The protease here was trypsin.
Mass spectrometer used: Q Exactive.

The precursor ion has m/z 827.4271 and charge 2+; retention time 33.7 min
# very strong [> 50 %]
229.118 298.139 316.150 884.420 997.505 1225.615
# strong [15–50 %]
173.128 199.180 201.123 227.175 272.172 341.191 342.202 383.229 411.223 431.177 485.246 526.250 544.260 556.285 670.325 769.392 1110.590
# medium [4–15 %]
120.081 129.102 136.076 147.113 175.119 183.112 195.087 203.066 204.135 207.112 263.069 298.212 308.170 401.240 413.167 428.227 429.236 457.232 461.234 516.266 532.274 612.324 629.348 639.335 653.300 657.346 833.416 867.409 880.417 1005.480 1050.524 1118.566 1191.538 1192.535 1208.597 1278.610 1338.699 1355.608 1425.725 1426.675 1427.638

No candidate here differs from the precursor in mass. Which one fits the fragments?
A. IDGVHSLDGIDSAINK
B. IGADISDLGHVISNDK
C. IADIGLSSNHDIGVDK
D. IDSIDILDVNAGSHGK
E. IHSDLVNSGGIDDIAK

D

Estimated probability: 99%
Explained peaks:
- 129.10: y1-H2O
- 147.11: y1
- 195.09: int. HG
- 201.12: a2
- 203.07: int. DS
- 204.14: y2
- 229.12: b2
- 298.14: b3-H2O
- 316.15: b3
- 341.19: y3
- 342.20: int. IDI
- 401.24: a4
- 411.22: b4-H2O
- 428.23: y4
- 429.24: b4
- 431.18: int. DSID
- 457.23: int. DILD
- 485.25: y5
- 516.27: a5
- 526.25: b5-H2O
- 544.26: b5
- 556.29: y6
- 629.35: a6
- 639.34: b6-H2O
- 653.30: y7-NH3
- 657.35: b6
- 670.33: y7
- 769.39: y8
- 884.42: y9
- 997.51: y10
- 1110.59: y11
- 1208.60: b12-H2O
- 1225.62: y12
- 1338.70: y13
- 1425.73: y14
Likely interfering peptide: IIAYGDADAMVAGGAEK (2+), giving b2 227.18, b3 298.21, y5 461.23, y6 532.27, y9 833.42